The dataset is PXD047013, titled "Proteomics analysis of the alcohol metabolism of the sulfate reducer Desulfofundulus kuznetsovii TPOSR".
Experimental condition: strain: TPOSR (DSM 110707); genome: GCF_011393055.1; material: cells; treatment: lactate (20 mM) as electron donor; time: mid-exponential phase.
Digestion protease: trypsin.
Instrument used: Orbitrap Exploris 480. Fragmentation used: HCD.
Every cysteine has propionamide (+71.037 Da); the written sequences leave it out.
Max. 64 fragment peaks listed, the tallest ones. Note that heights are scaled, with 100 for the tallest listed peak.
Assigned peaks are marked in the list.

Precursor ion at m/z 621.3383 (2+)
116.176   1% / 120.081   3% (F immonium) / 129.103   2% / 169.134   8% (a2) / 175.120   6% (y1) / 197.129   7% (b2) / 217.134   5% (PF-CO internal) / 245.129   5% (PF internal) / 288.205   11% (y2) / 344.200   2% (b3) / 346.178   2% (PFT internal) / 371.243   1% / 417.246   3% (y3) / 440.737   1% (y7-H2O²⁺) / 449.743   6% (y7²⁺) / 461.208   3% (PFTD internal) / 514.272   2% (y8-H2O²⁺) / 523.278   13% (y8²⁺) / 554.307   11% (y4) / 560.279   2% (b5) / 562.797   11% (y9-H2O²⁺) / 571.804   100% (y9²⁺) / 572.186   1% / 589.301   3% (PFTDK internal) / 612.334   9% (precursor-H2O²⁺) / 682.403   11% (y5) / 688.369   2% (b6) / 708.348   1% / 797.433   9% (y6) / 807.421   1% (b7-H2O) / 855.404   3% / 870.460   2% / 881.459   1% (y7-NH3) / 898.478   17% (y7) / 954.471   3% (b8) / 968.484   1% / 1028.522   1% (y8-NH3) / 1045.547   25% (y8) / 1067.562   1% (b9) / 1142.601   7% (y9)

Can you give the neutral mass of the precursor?
(m/z − 1.00728) × 2 = 1240.662 Da.

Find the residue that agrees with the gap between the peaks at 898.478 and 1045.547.
Delta = 147.069; match: phenylalanine (F) (residue mass 147.068).

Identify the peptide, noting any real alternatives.
1. VPFTDKHELR	0.99

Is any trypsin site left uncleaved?
1, located after K6.

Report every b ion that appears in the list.
b2, b3, b5, b6, b8 and b9.

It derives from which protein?
Phenylacetate-coenzyme A ligase (SAMN02745219_00225, A0A1M6APC6, Desulfofundulus thermosubterraneus), residues 63 to 72.